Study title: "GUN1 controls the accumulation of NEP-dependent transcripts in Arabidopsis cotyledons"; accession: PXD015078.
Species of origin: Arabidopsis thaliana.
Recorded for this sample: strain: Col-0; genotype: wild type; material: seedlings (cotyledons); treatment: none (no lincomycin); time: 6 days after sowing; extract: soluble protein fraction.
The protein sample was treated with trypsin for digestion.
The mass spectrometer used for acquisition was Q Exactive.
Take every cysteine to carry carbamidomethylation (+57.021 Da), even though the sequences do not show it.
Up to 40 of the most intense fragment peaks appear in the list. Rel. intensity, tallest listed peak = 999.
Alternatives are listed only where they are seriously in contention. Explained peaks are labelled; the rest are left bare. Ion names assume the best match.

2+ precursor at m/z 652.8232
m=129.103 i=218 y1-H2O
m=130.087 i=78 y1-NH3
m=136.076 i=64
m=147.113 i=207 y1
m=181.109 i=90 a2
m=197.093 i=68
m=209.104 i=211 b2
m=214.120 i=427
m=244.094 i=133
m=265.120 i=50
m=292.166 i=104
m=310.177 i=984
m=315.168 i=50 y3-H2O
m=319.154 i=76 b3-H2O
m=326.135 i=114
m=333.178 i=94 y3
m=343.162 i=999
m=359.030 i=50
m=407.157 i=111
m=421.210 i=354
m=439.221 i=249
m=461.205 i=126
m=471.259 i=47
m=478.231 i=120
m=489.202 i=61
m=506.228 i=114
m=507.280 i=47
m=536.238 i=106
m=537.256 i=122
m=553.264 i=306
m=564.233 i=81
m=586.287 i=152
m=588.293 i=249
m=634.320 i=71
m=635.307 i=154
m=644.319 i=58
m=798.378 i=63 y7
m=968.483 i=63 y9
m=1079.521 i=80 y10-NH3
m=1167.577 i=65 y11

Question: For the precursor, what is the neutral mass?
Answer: 1303.632 Da = 2 × (m/z − 1.00728).

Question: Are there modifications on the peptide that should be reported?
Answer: None to report.

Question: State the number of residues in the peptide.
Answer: A total of 12 residues.

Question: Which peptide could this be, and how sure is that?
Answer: HAQGIHNVDGEK
Est. probability: 99%
Other contenders: nothing close

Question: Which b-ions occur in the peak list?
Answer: b2.

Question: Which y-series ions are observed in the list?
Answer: y1, y3, y7, y9 and y11.

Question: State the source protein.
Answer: Phosphoglycerate mutase-like protein 1 (At5g64460, Q9FGF0), residues 23 to 34.

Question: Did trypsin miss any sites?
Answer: Missed sites: 0.